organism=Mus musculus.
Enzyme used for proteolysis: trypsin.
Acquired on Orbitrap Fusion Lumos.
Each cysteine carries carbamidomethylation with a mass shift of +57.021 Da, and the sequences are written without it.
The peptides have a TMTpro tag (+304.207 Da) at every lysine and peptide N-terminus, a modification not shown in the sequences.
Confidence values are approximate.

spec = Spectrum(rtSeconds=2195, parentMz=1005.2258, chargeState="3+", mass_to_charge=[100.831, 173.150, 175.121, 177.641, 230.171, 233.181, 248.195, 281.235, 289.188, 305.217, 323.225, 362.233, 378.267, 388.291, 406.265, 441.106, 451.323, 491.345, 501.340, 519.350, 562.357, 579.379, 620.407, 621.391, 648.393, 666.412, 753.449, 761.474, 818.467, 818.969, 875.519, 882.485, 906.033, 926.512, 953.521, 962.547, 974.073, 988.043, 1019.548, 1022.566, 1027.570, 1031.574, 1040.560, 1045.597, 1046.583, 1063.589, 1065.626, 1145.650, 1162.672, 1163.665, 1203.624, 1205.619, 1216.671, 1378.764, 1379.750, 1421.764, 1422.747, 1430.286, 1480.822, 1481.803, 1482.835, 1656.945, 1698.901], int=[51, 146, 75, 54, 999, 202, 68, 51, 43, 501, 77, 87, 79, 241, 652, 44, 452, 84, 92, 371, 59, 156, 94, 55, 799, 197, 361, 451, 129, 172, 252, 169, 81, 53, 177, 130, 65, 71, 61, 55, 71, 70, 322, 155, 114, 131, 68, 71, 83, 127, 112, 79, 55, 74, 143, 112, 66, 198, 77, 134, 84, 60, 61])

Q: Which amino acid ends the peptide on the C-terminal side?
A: Lysine, symbol K.

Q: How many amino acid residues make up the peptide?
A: 19 residues.

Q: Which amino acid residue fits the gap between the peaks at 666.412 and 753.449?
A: The separation is 87.037, consistent with serine (S) at residue mass 87.032.

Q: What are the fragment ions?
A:
mz,ion
451.323,y1
579.379,y2
666.412,y3
753.449,y4
882.485,y5
953.521,y6
1040.560,y7
1203.624,y8
818.467,y9 2+
926.512,y11 2+
406.265,b1
519.350,b2
648.393,b3
761.474,b4
875.519,b5
962.547,b6
1063.589,b7
1162.672,b8
1378.764,b10
906.033,b11 2+
562.357,y2-NH3
501.340,b2-H2O
1045.597,b7-H2O
1046.583,b7-NH3
1145.650,b8-NH3
1022.566,b13-NH3 2+
378.267,a1
491.345,a2
620.407,a3
305.217,whole tag
818.969,y9 2+ iso1

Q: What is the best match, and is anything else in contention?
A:
- TIELNSTVTDKYSAESSQK: confident, 99%